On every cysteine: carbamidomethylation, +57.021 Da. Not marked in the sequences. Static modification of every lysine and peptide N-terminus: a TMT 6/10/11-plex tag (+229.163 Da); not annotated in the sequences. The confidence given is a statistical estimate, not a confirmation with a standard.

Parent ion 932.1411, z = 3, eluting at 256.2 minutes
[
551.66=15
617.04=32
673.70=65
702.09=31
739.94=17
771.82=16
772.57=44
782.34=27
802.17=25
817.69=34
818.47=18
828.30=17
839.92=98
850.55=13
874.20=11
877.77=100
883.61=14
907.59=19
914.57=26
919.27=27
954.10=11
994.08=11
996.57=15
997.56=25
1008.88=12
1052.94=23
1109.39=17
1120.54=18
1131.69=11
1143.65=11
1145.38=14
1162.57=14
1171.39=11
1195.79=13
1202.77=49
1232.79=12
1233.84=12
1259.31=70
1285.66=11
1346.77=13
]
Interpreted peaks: 702.09 b(11)^2, 817.69 b(13)^2, 1052.94 b(17)^2, 1109.39 b(18)^2, 1143.65 y(10)-H2O, 994.08 b(16)-H2O^2, 617.04 b(9)^2 or y(11)^2, 1232.79 b(9) or y(11)
Likeliest peptide: GQPFDPTFLIGCAPCNVIADILF
Estimated probability: 0.60

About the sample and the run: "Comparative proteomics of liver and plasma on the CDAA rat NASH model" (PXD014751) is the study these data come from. The sample was prepared from Rattus norvegicus. Sample details: strain: Han Wistar (RjHan:WI); time: 12 weeks on diet; diet: CDAA and CSAA animals mixed in one TMT plex. The protease used was trypsin. Mass spectrometer Orbitrap Fusion Lumos, fragmentation CID. Fragment tolerance: 0.5 m/z.